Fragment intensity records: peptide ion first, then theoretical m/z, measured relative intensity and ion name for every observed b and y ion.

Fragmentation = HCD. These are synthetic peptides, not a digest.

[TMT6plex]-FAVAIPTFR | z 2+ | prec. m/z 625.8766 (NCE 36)
175.119	41% [y1]
322.187	7% [y2]
377.239	35% [b1]
423.235	1% [y3]
448.276	35% [b2]
520.288	27% [y4]
547.344	39% [b3]
618.381	100% [b4]
633.372	8% [y5]
704.409	17% [y6]
731.465	50% [b5]
803.477	15% [y7]
874.515	29% [y8]
929.566	5% [b7]

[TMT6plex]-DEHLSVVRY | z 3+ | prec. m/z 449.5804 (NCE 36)
182.081	3% [y1]
306.153	19% [b3^2]
338.182	4% [y2]
345.197	39% [b1]
362.695	2% [b4^2]
406.211	6% [b5^2]
437.251	9% [y3]
474.240	100% [b2]
536.319	13% [y4]
611.299	44% [b3]
623.351	78% [y5]
736.435	27% [y6]

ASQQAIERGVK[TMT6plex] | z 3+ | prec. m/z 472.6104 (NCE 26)
159.076	11% [b2]
287.135	2% [b3]
344.737	6% [y4^2]
376.276	10% [y1]
409.258	26% [y5^2]
465.800	36% [y6^2]
486.231	4% [b5]
501.319	74% [y7^2]
532.366	4% [y3]
565.348	100% [y8^2]
629.377	46% [y9^2]
672.893	14% [y10^2]

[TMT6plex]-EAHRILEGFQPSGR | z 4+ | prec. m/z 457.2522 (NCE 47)
175.119	45% [y1]
208.616	12% [y4^2]
232.140	14% [y2]
241.808	4% [b4^3]
317.198	1% [b6^3]
319.172	43% [y3]
359.213	24% [b1]
360.212	3% [b7^3]
362.209	61% [b4^2]
416.225	100% [y4]
418.751	13% [b5^2]
430.250	23% [b2]
475.293	9% [b6^2]
539.814	22% [b7^2]
544.284	1% [y5]
567.309	12% [b3]
568.325	23% [b8^2]
723.410	1% [b4]

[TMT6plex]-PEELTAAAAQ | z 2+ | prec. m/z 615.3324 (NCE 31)
147.076	100% [y1]
218.114	53% [y2]
289.151	6% [y3]
360.188	2% [y4]
456.266	3% [b2]
698.392	14% [b4]
799.440	20% [b5]
870.477	34% [b6]
941.514	49% [b7]
1012.551	43% [b8]
1083.588	27% [b9]

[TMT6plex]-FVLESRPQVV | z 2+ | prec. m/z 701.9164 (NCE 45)
118.086	6% [y1]
217.155	5% [y2]
343.203	12% [y6^2]
377.239	100% [b1]
442.266	24% [y4]
476.307	91% [b2]
481.287	6% [b6^2]
589.391	65% [b3]
593.843	3% [b8^2]
598.367	6% [y5]
685.399	49% [y6]
718.434	57% [b4]
805.466	20% [b5]
814.442	7% [y7]
927.526	20% [y8]
1026.594	14% [y9]

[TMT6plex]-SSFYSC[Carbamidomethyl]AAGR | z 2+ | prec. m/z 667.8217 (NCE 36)
175.119	95% [y1]
232.140	11% [y2]
303.178	7% [y3]
317.202	53% [b1]
374.215	11% [y4]
404.234	36% [b2]
534.245	10% [y5]
551.303	87% [b3]
621.277	39% [y6]
714.366	64% [b4]
784.341	47% [y7]
801.398	66% [b5]
931.409	45% [y8]
961.429	66% [b6]
1018.441	100% [y9]
1032.466	62% [b7]
1103.503	45% [b8]
1160.524	55% [b9]

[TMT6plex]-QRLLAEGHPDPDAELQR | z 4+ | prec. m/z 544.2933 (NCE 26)
175.119	1% [y1]
378.891	2% [b8^3]
414.714	27% [y7^2]
416.262	2% [y3]
449.584	100% [b10^3]
470.793	2% [b6^2]
499.303	3% [b7^2]
520.277	4% [b12^3]
520.754	22% [y9^2]
543.956	2% [b13^3]
545.304	21% [y4]
567.833	50% [b8^2]
586.971	3% [b14^3]
616.341	6% [y5]
617.794	1% [y11^2]
673.873	21% [b10^2]
731.368	2% [y6]
828.421	33% [y7]
943.448	1% [y8]

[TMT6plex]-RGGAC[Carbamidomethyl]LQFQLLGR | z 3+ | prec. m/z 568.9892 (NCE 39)
175.119	32% [y1]
193.639	3% [b1^2]
222.150	2% [b2^2]
232.140	24% [y2]
250.661	2% [b3^2]
286.179	10% [b4^2]
345.224	30% [y3]
366.195	65% [b5^2]
386.271	3% [b1]
422.737	33% [b6^2]
431.251	28% [y7^2]
458.309	43% [y4]
486.766	100% [b7^2]
560.300	32% [b8^2]
571.351	7% [b4]
586.367	38% [y5]
624.329	56% [b9^2]
680.872	12% [b10^2]
731.382	10% [b5]
733.436	61% [y6]
737.414	2% [b11^2]
765.924	4% [b12^2]
844.466	27% [b6]
861.494	23% [y7]
972.525	8% [b7]
974.578	6% [y8]
1119.593	3% [b8]
1247.652	1% [b9]

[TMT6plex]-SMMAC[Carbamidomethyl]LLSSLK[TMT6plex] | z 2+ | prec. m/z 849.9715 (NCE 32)
317.202	42% [b1]
376.276	96% [y1]
448.243	58% [b2]
489.360	34% [y2]
576.392	48% [y3]
579.283	70% [b3]
650.320	60% [b4]
663.424	100% [y4]
776.508	62% [y5]
810.351	66% [b5]
889.592	34% [y6]
923.435	77% [b6]
1036.519	73% [b7]
1049.623	57% [y7]
1120.660	51% [y8]
1123.551	37% [b8]
1210.583	20% [b9]
1251.700	36% [y9]
1323.667	12% [b10]
1382.741	27% [y10]

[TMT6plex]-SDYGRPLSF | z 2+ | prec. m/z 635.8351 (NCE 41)
166.086	17% [y1]
253.118	15% [y2]
317.202	13% [b1]
366.202	2% [y3]
404.711	18% [b5^2]
432.229	100% [b2]
453.238	4% [b6^2]
463.255	17% [y4]
509.780	4% [b7^2]
553.296	6% [b8^2]
595.292	42% [b3]
619.356	2% [y5]
652.314	35% [b4]
676.378	7% [y6]
808.415	3% [b5]
839.441	56% [y7]
905.468	2% [b6]
954.468	5% [y8]